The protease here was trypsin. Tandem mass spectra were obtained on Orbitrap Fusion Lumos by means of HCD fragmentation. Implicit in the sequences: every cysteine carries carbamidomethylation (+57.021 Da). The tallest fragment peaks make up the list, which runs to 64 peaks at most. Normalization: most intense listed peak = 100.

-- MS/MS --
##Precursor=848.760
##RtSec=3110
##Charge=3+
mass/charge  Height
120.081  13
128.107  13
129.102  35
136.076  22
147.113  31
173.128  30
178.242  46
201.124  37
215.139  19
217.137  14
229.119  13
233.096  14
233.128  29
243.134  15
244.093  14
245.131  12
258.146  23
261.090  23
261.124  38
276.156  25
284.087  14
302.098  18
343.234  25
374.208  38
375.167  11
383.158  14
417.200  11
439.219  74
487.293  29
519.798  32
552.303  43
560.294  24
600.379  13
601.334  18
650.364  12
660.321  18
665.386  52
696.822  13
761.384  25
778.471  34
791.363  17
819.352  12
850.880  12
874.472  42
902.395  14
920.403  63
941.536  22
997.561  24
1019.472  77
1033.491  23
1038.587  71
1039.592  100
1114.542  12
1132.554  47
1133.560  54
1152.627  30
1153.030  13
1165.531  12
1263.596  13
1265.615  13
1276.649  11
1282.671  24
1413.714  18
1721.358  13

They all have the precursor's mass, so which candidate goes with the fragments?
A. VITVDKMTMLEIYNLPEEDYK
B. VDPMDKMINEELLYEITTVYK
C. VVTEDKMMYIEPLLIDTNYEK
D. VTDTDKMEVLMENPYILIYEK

D - VTDTDKMEVLMENPYILIYEK. Matched b and y ions by option: 1 for A, 1 for B, 3 for C and 19 for D.

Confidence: high, 99%
Ion assignments: 129.102 y1-H2O, 136.076 Y immonium, 147.113 y1, 173.128 a2, 201.124 b2, 217.137 int(LM-CO), 229.119 int(EV), 233.096 int(ME-CO), 233.128 int(PY-CO), 244.093 int(EN), 245.131 int(LM), 258.146 y2-H2O, 261.090 int(ME), 261.124 int(PY), 276.156 y2, 374.208 int(PYI), 375.167 int(DKM), 417.200 b4, 439.219 y3, 487.293 int(PYIL), 519.798 y8++, 552.303 y4, 600.379 int(PYILI), 660.321 b6, 665.386 y5, 696.822 b12++, 778.471 y6, 791.363 b7, 902.395 b8-H2O, 920.403 b8, 941.536 y7, 1019.472 b9, 1038.587 y8, 1114.542 b10-H2O, 1132.554 b10, 1133.560 b10 isotope, 1152.627 y9, 1263.596 b11